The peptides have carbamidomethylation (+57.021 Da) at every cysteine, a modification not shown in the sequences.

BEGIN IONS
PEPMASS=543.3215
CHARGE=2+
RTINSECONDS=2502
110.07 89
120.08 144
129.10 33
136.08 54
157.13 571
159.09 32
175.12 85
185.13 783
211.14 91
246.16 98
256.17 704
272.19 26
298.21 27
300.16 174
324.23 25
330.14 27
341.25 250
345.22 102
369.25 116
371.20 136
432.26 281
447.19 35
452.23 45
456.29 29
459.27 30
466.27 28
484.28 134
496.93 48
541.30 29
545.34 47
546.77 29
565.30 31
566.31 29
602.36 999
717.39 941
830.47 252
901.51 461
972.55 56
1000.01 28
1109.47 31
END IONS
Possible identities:
* LAALN(deam)GLSVAR (0.99)
Molecular formula: C47H84N14O15
Theoretical neutral mass: 1084.6241 Da
Precursor mass error: +4.0 ppm
Matched intensity: 88%
Bond coverage: 10 of 10
Organism: Homo sapiens
Neutral mass: 1084.628 Da
Residues whose order the peaks leave open: none
Matched peaks: y6 = 602.36 | y7 = 717.39 | b2 = 185.13 | b3 = 256.17 | a2 = 157.13 | y9 = 901.51 | y4 = 432.26 | y8 = 830.47 | a4 = 341.25 | ALN(deam) internal = 300.16 | AALN(deam) internal = 371.20 | b5 = 484.28 | b4 = 369.25 | y3 = 345.22 | y2 = 246.16 | y1 = 175.12 | y10 = 972.55 | y5 = 545.34 | b6 = 541.30 | b5-H2O = 466.27

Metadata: Organism(s): Homo sapiens. Peptides were fragmented with HCD.